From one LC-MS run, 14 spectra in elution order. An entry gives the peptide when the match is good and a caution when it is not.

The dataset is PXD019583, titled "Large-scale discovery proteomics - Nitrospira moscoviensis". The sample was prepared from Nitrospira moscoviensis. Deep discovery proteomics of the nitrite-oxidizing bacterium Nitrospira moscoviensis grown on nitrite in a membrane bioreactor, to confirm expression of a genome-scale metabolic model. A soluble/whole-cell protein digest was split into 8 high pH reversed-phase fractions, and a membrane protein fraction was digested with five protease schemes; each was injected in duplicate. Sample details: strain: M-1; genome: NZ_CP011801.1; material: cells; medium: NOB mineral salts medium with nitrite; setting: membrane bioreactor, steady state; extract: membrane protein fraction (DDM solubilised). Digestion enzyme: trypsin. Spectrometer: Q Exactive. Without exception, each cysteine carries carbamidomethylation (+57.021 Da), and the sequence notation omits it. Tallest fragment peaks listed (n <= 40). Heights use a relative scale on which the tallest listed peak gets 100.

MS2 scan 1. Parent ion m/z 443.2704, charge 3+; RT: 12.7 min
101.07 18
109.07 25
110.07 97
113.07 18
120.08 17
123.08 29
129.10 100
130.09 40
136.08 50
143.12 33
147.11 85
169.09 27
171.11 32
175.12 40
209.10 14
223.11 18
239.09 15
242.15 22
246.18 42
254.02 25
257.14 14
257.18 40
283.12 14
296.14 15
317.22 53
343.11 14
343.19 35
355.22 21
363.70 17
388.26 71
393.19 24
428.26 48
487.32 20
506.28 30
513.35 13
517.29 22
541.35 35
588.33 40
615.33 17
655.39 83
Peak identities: none
Sequence: unknown
Observed mass: 1326.789 Da

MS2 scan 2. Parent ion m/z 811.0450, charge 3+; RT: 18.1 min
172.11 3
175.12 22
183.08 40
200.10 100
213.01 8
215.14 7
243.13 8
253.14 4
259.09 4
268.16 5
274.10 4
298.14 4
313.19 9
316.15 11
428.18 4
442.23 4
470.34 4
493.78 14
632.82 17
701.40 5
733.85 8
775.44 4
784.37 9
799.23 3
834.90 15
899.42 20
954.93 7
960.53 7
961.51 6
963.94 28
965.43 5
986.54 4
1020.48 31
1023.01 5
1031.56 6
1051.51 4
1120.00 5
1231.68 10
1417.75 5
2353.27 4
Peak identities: none
Sequence: unassigned
Observed mass: 2430.113 Da
Seems to contain ions of: ISDAPSGGEQASVSLAGQSAQVSRK (3+, m/z 810.75): b3 316.15, y7 775.44, y9 960.53, y10 1031.56, y12 1231.68

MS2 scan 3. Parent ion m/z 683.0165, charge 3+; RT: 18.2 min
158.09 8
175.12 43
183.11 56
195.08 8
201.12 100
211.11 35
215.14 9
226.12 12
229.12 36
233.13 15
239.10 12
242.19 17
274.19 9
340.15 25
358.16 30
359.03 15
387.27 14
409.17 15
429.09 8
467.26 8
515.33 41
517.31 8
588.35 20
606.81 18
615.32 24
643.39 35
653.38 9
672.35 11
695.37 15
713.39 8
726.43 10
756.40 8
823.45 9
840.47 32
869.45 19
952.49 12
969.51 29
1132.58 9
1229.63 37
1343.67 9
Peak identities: none
Sequence: none found
Observed mass: 2046.028 Da

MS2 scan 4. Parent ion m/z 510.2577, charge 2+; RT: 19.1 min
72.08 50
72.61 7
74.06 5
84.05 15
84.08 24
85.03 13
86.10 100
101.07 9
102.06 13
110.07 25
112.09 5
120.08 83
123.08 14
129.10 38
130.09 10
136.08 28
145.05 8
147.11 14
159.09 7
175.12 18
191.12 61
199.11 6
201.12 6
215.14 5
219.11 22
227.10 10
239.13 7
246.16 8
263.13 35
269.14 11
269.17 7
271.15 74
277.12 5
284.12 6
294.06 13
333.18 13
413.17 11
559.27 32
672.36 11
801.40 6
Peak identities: [(74.06, "a1"), (84.05, "Imm-E-18"), (84.08, "Imm-K-17"), (101.07, "Imm-Q"), (102.06, "Imm-E"), (129.10, "y1-18"), (130.09, "y1-17"), (147.11, "y1"), (333.18, "y3")]
Sequence: TKQEAEADK
Confidence: 25%
Lower-ranked matches: something else, 75%
Observed mass: 1018.501 Da

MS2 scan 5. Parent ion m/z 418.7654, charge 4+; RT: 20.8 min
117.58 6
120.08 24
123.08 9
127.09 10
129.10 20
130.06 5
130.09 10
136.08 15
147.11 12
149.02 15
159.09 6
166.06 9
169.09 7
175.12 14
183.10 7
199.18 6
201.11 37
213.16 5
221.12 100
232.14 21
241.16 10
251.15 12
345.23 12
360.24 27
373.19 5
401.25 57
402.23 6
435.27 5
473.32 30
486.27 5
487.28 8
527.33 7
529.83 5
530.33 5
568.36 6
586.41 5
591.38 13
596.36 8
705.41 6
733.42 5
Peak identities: none
Sequence: unidentified
Observed mass: 1671.032 Da

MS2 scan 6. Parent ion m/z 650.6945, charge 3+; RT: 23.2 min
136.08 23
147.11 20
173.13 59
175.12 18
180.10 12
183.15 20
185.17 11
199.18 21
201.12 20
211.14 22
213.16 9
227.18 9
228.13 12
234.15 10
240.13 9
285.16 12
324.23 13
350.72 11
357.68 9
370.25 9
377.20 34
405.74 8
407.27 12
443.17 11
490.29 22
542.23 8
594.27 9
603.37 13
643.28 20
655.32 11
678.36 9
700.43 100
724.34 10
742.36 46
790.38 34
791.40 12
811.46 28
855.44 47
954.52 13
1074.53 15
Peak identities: none
Sequence: none found
Observed mass: 1949.062 Da

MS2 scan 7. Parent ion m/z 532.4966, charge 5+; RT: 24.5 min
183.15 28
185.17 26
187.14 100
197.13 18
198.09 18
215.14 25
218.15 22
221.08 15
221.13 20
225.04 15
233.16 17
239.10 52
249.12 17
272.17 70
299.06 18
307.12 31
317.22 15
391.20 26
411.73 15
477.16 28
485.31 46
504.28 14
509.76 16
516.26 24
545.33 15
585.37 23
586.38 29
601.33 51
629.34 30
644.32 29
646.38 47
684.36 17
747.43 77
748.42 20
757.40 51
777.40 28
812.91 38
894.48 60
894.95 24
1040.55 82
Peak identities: none
Sequence: no confident match
Observed mass: 2657.447 Da

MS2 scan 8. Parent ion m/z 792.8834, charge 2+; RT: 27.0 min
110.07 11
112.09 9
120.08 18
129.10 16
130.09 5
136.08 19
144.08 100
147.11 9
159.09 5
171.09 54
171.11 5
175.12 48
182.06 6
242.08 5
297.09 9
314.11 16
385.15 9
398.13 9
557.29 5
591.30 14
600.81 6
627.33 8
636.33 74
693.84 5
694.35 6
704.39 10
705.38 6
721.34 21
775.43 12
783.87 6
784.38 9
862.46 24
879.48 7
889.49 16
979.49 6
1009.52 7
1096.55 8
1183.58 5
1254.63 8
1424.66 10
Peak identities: none
Sequence: none found
Observed mass: 1583.752 Da

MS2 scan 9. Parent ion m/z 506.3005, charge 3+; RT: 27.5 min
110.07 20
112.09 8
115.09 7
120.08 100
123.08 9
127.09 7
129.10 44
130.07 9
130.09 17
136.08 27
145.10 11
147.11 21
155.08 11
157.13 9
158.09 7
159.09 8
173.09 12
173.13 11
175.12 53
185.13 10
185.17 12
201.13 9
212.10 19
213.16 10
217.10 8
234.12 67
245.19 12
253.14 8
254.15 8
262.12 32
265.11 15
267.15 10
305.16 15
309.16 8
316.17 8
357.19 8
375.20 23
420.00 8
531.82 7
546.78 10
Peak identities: none
Sequence: unknown
Observed mass: 1515.880 Da

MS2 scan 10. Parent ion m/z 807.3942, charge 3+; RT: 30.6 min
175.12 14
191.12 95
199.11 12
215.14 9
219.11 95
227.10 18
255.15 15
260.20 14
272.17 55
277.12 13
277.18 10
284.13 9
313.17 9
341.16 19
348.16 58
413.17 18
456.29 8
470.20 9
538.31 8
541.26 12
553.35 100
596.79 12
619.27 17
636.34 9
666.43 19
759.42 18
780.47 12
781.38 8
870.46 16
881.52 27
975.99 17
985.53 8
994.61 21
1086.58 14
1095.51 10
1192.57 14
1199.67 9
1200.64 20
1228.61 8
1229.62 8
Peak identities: [(260.20, "y2"), (313.17, "a3"), (341.16, "b3"), (470.20, "b4"), (538.31, "y4"), (596.79, "y10^2+"), (975.99, "y17^2+"), (1095.51, "y9"), (1192.57, "y10"), (1228.61, "b11"), (1229.62, "b11 M+1")]
Sequence: GPWEPVRTGFTPGQENEFMIK
Confidence: 90%
Mods: none; Formula: C110H162N28O32S; Calculated mass: 2419.1631 Da; Explained intensity: 15%; Cleavages seen: 6 of 20; Observed mass: 2419.161 Da

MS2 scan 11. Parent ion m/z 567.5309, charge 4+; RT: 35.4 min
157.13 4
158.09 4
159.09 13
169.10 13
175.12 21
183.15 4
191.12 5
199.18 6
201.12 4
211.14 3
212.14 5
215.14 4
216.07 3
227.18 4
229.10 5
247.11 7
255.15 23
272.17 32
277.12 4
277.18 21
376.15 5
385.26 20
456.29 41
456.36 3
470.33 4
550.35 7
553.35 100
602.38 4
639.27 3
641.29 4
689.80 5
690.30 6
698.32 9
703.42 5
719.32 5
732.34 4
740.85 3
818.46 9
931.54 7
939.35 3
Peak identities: none
Sequence: unidentified
Observed mass: 2266.094 Da

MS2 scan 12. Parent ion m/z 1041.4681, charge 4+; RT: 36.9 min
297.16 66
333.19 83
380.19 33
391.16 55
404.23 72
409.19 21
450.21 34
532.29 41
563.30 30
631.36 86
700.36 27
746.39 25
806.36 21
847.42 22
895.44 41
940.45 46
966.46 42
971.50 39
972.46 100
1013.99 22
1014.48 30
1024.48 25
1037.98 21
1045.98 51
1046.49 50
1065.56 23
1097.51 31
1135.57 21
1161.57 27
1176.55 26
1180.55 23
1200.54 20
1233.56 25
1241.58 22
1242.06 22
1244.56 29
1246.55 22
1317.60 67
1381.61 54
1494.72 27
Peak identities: none
Sequence: no reliable match
Observed mass: 4161.843 Da

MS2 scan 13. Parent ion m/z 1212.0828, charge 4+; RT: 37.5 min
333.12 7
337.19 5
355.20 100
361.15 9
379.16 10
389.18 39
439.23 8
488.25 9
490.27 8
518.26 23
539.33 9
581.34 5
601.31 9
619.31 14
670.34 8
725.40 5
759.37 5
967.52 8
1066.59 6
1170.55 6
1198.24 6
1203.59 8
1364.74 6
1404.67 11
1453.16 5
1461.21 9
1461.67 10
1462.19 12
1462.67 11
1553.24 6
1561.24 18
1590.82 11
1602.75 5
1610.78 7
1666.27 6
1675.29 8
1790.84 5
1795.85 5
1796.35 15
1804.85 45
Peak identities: none
Sequence: unidentified
Observed mass: 4844.302 Da

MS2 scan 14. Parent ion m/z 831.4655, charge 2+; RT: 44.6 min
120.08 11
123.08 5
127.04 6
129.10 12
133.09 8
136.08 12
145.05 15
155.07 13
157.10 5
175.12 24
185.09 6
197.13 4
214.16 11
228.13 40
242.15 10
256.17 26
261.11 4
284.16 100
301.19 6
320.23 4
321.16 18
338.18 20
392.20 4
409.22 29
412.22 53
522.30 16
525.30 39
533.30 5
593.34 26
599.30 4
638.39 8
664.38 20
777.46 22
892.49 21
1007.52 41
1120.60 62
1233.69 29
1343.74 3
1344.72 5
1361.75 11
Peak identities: none
Sequence: unassigned
Observed mass: 1660.916 Da